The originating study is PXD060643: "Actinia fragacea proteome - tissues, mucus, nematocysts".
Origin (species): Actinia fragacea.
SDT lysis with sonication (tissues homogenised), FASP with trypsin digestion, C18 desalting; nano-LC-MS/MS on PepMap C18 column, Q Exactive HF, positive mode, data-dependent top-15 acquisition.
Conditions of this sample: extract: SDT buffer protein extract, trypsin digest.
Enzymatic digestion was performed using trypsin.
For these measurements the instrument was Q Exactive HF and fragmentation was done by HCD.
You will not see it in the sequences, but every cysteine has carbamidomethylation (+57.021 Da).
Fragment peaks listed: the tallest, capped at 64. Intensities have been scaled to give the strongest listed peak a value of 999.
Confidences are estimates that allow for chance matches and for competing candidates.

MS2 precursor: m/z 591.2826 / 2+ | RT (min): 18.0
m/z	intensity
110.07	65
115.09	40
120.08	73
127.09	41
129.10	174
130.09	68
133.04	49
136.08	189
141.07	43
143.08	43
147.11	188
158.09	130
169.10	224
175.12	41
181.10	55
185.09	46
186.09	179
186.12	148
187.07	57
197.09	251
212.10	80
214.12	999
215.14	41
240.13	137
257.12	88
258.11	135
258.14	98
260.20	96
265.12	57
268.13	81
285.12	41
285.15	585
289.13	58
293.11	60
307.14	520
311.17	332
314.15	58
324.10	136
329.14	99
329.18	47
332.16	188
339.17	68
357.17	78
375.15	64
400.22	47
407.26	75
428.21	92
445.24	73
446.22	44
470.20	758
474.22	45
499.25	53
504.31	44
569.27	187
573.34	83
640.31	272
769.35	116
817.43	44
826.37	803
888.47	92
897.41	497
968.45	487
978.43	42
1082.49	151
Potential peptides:
1. VNAAGEAVYCK: 0.99
Chemical formula: C50H80N14O17S
Calculated monoisotopic mass: 1180.5547 Da
Matched intensity: 74%
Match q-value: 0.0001
Protein match: Catalase (LOC116300772, A0A6P8IFP3)
Observed mass: 1180.551 Da
Residues whose order the peaks leave open: none
Annotation: internal AA-CO (115.09) | y1-H2O (129.10) | y1-NH3 (130.09) | immonium C(cam) (133.04) | immonium Y (136.08) | internal AA (143.08) | y1 (147.11) | internal NA-CO (158.09) | internal NA (186.09) | a2 (186.12) | internal GE (187.07) | b2-NH3 (197.09) | b2 (214.12) | internal NAA (257.12) | internal AGE (258.11) | b3-NH3 (268.13) | b3 (285.15) | y2-H2O (289.13) | y2 (307.14) | internal YC (324.10) | internal AAGE (329.14) | b4-NH3 (339.17) | internal GEAV (357.17) | y3 (470.20) | y4 (569.27) | y5 (640.31) | y6 (769.35) | y7 (826.37) | y8 (897.41) | y9 (968.45) | y10 (1082.49)